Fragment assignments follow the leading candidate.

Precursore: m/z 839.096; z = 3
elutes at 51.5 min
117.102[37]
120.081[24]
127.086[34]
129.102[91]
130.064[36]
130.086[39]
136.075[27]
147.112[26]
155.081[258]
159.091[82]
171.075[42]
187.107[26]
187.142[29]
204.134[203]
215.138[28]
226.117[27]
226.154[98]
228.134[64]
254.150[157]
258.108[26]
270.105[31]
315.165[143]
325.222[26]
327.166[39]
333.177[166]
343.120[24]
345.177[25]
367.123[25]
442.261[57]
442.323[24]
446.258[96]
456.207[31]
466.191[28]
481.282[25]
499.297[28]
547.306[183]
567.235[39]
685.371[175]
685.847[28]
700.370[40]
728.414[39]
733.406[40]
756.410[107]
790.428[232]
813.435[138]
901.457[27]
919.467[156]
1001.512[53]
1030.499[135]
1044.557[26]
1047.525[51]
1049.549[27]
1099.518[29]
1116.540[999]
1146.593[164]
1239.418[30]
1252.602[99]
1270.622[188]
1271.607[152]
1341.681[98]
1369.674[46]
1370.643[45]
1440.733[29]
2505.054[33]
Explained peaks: 127.086 -> int(PG-CO) | 129.102 -> y(1)-H2O | 130.086 -> y(1)-NH3 | 147.112 -> y(1) | 155.081 -> int(PG) | 159.091 -> immonium W | 187.107 -> y(2)-NH3 | 187.142 -> int(TI-CO) | 204.134 -> y(2) | 215.138 -> int(TI) | 228.134 -> int(VQ) | 254.150 -> int(PGV) | 258.108 -> int(QE) | 270.105 -> int(DPG) | 315.165 -> y(3)-H2O | 333.177 -> y(3) | 345.177 -> int(GSVT) | 446.258 -> y(4) | 481.282 -> b(5)-H2O | 499.297 -> b(5) | 547.306 -> y(5) | 685.371 -> b(6) | 700.370 -> y(14)++ | 728.414 -> a(7) | 733.406 -> y(7) | 756.410 -> b(7) | 790.428 -> y(8) | 813.435 -> b(8) | 901.457 -> y(9)-H2O | 919.467 -> y(9) | 1001.512 -> b(10) | 1030.499 -> y(10)-NH3 | 1047.525 -> y(10) | 1099.518 -> b(11)-NH3 | 1116.540 -> b(11) | 1146.593 -> y(11) | 1252.602 -> b(13)-H2O | 1270.622 -> b(13) | 1341.681 -> a(14) | 1369.674 -> b(14)
Candidate sequences:
* RALGTWAGSTDPGVVQEGSVTIEGK (prob. 0.99)
PTMs: none
Elemental formula: C108H175N31O38
Backbone bonds with an ion: 17 of 24
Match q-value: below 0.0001
Precursor neutral mass: 2514.266 Da
Residues the ladder does not order: R1-T5, S9-T10, P12-G13, S19-V20

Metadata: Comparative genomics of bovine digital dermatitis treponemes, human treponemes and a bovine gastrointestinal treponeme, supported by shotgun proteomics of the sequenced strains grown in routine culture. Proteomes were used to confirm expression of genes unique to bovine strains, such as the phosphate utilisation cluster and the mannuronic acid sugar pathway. Sample details: material: cell pellet. Digestion protease: trypsin. Which instrument? Q Exactive.